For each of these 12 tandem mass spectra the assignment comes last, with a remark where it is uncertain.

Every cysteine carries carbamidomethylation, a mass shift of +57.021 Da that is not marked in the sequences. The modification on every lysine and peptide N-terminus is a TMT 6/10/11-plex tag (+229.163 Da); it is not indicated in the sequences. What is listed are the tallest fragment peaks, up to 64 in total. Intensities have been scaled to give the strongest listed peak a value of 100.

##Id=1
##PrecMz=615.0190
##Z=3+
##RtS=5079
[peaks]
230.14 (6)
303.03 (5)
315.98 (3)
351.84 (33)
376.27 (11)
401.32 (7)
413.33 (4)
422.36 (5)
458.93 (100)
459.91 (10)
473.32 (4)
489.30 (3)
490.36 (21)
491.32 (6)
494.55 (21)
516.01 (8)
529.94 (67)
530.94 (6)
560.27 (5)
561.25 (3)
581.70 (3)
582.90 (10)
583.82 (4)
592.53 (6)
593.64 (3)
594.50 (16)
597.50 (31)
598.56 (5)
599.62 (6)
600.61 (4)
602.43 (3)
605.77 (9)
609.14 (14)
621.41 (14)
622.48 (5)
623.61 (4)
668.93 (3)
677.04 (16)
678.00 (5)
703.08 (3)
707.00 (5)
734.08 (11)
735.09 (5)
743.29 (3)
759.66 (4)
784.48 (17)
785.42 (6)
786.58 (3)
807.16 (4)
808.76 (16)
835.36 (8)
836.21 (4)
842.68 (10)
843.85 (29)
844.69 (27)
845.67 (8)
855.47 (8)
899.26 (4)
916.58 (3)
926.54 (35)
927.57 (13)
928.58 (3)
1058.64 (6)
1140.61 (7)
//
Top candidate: KDVDAAYMNK picked at isotope +1, highly likely, 90%
Assignments: 351.84 b2(2+) | 376.27 y1 | 401.32 b3(2+) | 458.93 b4(2+) | 473.32 y2-NH3 | 490.36 y2 | 491.32 y2 13C | 494.55 b5(2+) | 529.94 b6(2+) | 621.41 y3 | 622.48 y3 13C | 677.04 b8(2+) | 734.08 b9(2+) | 784.48 y4 | 785.42 y4 13C | 855.47 y5 | 916.58 b4 | 926.54 y6 | 927.57 y6 13C | 1058.64 b6 | 1140.61 y8

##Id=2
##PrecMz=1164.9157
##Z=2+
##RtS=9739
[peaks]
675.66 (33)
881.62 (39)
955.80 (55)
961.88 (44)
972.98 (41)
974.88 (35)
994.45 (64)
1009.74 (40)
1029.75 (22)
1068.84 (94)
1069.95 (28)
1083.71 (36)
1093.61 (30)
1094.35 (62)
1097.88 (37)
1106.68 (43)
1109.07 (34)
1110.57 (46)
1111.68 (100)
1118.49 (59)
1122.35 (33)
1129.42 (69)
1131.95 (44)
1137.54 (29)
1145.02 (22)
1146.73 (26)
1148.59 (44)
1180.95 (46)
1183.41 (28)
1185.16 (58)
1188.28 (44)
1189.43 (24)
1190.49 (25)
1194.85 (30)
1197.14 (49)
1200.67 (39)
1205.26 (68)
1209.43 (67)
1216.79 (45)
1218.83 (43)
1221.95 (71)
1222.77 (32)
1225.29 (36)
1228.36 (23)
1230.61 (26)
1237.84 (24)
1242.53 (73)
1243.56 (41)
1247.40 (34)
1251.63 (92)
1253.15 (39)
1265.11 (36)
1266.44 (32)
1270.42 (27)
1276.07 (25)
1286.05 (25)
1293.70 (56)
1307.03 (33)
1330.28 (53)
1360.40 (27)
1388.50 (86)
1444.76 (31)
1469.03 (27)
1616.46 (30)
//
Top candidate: none found

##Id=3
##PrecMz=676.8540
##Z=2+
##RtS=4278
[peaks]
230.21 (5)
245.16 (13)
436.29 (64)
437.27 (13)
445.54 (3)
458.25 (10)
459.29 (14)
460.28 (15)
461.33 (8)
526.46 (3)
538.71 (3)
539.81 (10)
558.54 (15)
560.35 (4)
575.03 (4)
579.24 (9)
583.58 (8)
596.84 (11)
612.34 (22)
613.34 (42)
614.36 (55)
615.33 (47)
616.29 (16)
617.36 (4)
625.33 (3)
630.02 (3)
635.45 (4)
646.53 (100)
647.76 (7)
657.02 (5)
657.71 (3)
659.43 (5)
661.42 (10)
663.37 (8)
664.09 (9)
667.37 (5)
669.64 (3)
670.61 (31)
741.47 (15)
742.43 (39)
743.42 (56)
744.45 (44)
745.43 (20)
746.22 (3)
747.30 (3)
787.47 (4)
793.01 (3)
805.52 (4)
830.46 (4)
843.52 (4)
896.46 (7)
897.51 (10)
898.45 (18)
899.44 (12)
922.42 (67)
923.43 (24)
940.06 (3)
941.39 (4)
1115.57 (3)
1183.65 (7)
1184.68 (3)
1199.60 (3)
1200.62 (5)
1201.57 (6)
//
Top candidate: unidentified

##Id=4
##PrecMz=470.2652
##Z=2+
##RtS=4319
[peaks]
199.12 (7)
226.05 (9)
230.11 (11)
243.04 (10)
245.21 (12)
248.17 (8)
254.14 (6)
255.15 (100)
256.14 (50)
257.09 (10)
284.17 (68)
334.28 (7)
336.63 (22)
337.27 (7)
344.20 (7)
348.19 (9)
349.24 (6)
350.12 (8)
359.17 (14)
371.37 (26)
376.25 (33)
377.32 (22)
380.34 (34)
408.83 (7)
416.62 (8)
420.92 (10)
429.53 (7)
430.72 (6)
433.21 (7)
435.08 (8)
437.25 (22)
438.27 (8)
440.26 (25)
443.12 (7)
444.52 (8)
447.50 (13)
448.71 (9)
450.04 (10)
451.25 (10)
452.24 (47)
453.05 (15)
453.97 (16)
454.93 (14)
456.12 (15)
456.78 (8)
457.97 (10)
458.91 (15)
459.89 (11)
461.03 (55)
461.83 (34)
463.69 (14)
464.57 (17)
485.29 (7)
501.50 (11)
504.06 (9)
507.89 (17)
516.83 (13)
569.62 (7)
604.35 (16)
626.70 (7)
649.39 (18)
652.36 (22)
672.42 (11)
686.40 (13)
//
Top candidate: none found

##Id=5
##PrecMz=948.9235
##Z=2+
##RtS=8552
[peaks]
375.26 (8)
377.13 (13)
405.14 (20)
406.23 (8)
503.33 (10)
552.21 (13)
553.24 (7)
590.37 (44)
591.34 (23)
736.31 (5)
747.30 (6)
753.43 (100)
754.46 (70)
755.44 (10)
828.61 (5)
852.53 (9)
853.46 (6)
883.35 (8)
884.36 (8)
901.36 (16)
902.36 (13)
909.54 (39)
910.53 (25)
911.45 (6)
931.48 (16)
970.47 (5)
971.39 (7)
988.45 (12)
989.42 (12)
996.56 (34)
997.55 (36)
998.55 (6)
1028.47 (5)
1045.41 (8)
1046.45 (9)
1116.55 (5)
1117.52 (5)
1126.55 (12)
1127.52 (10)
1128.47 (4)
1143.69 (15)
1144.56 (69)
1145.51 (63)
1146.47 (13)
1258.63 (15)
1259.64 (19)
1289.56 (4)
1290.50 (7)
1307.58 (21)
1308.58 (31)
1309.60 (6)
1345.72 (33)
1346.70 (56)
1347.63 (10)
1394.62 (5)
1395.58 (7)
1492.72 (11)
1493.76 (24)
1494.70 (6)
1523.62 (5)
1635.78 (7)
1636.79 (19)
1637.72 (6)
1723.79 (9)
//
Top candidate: not identified

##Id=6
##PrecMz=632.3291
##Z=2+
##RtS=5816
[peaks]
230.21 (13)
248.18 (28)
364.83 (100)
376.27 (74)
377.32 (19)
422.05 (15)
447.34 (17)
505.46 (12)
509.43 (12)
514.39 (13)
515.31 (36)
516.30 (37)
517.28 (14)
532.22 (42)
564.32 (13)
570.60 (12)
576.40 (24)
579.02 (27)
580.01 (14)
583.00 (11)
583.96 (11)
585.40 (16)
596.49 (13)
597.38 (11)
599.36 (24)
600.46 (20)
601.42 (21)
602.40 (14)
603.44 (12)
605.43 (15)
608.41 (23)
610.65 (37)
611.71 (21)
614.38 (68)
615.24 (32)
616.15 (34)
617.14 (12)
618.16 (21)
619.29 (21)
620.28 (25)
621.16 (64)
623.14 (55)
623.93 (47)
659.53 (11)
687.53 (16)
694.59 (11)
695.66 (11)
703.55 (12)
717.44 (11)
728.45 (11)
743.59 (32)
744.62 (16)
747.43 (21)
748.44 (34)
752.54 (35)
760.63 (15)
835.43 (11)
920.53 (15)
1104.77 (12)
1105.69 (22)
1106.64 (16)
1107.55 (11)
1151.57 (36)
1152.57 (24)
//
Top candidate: no peptide assigned

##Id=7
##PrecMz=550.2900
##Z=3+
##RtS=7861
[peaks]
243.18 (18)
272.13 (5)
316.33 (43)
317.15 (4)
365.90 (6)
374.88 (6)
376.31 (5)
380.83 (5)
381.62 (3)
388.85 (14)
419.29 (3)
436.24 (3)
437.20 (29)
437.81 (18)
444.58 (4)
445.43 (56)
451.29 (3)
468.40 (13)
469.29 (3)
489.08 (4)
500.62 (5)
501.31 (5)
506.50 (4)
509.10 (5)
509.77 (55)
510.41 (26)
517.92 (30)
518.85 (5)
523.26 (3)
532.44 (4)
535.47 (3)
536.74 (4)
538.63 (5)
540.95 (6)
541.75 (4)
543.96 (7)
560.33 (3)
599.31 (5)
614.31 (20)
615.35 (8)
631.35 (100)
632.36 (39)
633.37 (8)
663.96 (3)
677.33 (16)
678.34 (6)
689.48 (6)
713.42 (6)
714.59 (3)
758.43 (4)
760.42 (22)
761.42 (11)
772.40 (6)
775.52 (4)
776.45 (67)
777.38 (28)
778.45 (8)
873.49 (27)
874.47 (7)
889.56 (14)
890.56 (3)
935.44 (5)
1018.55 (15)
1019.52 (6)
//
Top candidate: unknown

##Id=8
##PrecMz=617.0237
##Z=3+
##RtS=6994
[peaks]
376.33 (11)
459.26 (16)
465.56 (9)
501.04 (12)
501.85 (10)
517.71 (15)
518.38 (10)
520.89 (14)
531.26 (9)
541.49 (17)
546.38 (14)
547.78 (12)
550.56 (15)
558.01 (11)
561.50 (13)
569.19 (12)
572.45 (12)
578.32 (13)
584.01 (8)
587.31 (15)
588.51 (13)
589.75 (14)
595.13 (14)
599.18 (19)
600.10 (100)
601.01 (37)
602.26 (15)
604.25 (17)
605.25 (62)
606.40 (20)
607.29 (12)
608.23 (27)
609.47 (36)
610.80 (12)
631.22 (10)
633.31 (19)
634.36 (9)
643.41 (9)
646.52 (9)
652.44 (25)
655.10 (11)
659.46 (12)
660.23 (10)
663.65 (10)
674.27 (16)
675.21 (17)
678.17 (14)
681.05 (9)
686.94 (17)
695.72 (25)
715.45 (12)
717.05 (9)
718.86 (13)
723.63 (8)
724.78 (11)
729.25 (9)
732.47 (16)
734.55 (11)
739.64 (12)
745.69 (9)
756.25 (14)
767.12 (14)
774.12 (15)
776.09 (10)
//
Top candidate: VLTTTALSTVSSGVQR, about even, 55% or none of these, about even, 45%
Assignments: 459.26 y4 | 546.38 y5 | 600.10 b10-H2O(2+) | 633.31 y6 | 634.36 y6 13C | 732.47 y7 | 774.12 b14(2+)

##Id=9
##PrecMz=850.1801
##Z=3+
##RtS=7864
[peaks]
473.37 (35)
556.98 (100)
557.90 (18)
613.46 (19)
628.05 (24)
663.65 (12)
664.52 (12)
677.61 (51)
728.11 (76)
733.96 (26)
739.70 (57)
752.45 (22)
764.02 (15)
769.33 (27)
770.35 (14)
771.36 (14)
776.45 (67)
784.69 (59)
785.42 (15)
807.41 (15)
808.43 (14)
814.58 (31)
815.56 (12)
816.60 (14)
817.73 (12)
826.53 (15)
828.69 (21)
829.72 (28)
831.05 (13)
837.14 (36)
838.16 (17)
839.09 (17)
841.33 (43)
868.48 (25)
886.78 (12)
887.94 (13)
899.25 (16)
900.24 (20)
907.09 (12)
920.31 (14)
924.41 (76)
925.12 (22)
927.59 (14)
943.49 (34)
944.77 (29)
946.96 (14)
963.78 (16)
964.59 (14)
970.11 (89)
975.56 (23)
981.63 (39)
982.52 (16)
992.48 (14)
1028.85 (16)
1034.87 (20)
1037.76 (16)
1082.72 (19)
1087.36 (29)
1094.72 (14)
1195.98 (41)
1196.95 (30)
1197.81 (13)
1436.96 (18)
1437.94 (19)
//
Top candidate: unidentified

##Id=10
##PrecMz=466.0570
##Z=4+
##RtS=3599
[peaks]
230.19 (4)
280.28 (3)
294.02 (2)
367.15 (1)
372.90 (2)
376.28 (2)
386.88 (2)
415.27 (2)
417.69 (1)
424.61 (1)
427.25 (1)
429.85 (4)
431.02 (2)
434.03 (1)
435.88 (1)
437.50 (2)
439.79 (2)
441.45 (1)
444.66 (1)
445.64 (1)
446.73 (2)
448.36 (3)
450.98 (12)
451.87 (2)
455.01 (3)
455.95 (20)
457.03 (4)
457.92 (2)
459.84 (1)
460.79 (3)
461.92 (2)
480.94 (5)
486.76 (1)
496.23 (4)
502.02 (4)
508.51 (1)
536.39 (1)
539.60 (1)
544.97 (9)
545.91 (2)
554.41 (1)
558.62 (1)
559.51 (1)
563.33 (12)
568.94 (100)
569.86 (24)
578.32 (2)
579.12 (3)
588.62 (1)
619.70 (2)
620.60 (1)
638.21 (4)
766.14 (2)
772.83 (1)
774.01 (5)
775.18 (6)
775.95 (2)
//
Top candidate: KGQENLKK, more likely than not, 65% or none of these, less likely, 35%
Assignments: 450.98 b4(2+) | 480.94 y4(2+) | 638.21 y7(2+)

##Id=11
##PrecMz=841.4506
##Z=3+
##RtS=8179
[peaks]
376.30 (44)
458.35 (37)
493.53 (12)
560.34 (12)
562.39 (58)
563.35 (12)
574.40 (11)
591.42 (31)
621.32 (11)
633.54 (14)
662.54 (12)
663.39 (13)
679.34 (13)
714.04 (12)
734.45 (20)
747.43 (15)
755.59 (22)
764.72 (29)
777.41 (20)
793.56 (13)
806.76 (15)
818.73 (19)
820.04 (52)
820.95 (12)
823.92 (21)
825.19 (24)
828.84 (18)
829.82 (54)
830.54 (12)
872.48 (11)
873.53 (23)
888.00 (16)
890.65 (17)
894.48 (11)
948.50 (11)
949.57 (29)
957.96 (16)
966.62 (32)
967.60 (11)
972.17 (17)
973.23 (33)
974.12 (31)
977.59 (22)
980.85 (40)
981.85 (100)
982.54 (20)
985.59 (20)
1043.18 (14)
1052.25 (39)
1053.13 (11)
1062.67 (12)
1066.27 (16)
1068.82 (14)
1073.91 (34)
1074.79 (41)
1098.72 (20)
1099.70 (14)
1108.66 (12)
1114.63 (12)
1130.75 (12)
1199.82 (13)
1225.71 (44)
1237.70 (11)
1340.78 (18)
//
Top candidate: no peptide assigned

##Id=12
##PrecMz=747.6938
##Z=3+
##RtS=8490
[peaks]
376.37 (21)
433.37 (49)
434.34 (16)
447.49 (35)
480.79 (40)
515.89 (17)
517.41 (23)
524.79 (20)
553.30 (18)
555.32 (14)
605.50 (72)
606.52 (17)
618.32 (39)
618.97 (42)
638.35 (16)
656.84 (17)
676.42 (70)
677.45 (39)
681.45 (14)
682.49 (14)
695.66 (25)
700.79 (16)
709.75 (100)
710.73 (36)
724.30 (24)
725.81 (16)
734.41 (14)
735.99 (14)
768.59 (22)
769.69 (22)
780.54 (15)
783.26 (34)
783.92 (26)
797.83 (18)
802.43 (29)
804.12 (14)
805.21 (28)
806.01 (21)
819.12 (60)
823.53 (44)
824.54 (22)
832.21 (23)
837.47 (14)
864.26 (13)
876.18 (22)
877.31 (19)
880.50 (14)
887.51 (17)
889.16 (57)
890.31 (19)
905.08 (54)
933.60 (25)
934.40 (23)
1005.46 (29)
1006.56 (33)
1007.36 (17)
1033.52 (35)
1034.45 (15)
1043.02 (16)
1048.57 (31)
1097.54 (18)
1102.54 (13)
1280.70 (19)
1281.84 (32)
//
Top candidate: YYLCGFCPAELFTNTR, more likely than not, 80% or none of these, less likely, 20%
Assignments: 376.37 y6(2+) | 524.79 y9(2+) | 638.35 y5 | 681.45 b9(2+) | 734.41 y6-NH3 | 802.43 b11(2+) | 876.18 b12(2+) | 880.50 y7 | 1005.46 a6 | 1033.52 b6 | 1034.45 b6 13C | 1048.57 y9

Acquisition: The sample analysed here came from Homo sapiens. Proximity-labeling proteomics compared the interaction partners of the closely related G protein subunits Gαi1 and Gαi2 to explain why Gαi1 engages targets such as PDZ-RhoGEF more strongly. Labeled proteins were digested on bead, multiplexed with TMT 11-plex and fractionated, so each run mixes all conditions. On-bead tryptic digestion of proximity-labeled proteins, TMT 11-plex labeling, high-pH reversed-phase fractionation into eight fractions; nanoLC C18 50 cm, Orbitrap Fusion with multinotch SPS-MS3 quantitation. Digestion enzyme: trypsin. Fragmentation was carried out by CID, with Orbitrap Fusion as the instrument. Low-resolution MS/MS; allow 0.5 m/z on fragment masses.